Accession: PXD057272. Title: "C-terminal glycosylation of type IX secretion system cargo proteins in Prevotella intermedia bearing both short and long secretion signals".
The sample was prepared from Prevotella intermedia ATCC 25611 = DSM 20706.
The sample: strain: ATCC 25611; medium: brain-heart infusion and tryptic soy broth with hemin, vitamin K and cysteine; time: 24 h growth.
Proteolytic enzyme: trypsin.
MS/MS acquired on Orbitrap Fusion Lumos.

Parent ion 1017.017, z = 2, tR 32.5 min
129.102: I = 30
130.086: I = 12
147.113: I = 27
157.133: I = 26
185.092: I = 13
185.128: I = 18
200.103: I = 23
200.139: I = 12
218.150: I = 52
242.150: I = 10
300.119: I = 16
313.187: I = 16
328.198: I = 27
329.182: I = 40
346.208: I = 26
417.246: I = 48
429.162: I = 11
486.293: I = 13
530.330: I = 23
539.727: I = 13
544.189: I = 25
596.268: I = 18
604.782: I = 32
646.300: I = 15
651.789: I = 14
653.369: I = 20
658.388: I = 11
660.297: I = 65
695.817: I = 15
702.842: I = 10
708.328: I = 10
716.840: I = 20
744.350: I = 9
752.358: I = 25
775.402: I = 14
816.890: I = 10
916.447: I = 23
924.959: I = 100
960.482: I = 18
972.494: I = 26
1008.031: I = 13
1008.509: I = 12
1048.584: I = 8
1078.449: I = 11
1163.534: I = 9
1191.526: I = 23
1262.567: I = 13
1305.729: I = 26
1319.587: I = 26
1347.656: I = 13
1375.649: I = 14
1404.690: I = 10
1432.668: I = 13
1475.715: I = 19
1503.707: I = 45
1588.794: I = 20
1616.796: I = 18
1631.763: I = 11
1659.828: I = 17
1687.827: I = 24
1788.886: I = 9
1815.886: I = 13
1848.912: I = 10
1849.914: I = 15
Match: LAPSDEDTRYNLQLAQAK (0.99)
Modifications: none
Elemental formula: C87H141N25O31
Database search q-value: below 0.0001
Peak assignments: 129.10 -> y1-H2O | 130.09 -> y1-NH3 | 147.11 -> y1 | 157.13 -> a2 | 185.09 -> int. PS | 185.13 -> b2 | 200.10 -> int. AQ | 200.14 -> y2-H2O | 218.15 -> y2 | 242.15 -> int. LQ | 300.12 -> int. PSD | 313.19 -> int. QLA | 328.20 -> y3-H2O | 329.18 -> y3-NH3 | 346.21 -> y3 | 417.25 -> y4 | 429.16 -> int. PSDE | 530.33 -> y5 | 544.19 -> int. PSDED | 653.37 -> y11 2+ | 658.39 -> y6 | 752.36 -> b13 2+ | 775.40 -> y13 2+ | 916.45 -> y16-NH3 2+ | 924.96 -> y16 2+ | 960.48 -> y17 2+ | 1008.51 -> precursor-NH3 2+ | 1048.58 -> y9 | 1262.57 -> b11 | 1305.73 -> y11 | 1347.66 -> a12 | 1375.65 -> b12 | 1475.72 -> a13 | 1503.71 -> b13 | 1588.79 -> a14 | 1616.80 -> b14 | 1659.83 -> a15 | 1687.83 -> b15 | 1815.89 -> b16 | 1848.91 -> y16 | 1849.91 -> y16 M+1